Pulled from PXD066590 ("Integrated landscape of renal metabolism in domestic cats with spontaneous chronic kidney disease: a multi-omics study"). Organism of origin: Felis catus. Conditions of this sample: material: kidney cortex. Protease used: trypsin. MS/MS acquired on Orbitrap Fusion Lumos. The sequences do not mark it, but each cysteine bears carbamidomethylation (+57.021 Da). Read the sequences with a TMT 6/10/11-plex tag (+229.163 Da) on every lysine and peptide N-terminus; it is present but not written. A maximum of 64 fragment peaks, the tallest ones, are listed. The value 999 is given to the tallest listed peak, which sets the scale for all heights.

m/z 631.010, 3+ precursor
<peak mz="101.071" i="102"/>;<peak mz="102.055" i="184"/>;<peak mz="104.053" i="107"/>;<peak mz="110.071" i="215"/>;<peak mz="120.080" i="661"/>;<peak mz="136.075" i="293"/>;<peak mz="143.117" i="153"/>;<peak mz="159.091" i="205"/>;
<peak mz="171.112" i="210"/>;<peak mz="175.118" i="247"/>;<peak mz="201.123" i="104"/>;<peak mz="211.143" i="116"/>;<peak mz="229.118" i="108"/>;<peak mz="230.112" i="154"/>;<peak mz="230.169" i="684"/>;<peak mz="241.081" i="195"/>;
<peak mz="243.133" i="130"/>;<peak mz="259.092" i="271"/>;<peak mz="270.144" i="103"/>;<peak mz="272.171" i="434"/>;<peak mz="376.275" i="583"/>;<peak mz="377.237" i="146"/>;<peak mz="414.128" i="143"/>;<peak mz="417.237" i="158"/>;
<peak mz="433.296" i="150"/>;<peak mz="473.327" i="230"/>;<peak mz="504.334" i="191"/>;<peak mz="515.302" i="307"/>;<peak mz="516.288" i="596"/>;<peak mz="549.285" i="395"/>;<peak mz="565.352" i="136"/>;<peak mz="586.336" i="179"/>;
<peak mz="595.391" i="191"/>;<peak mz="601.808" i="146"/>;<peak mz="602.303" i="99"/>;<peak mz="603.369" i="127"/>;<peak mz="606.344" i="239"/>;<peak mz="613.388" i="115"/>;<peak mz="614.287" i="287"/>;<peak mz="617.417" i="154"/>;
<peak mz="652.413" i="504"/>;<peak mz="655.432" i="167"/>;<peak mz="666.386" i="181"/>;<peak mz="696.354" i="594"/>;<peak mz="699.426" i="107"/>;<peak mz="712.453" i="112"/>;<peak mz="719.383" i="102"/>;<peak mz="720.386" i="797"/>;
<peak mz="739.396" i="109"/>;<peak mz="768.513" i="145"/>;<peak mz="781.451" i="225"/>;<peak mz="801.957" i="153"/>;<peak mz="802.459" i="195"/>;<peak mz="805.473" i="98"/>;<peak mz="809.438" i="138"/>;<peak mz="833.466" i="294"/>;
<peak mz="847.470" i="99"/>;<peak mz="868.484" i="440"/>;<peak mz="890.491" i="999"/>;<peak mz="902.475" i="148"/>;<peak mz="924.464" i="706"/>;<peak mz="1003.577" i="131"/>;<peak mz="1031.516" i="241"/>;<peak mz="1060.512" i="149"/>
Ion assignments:
y1 +R: 175.118
y2 +P: 272.171
y5 +PLI: 595.391
y6 +G: 652.413
y7 +E: 781.451
y8 +S: 868.484
b1 +F: 377.237
b3 +GD: 549.285
b4 +F: 696.354
b5 +I: 809.438
b6 +D: 924.464
immonium E: 102.055
immonium F: 120.080
cleaved tag: 230.169
Sequences that fit:
#1 FGDFIDVSEGPLIPR 99%
Modified residues: only the fixed ones
Chemical formula: C85[13C]4H136N19[15N]O25
Bond coverage: 11 of 14
Precursor neutral mass: 1890.008 Da
Order taken from the database: G2-D3, P11-I13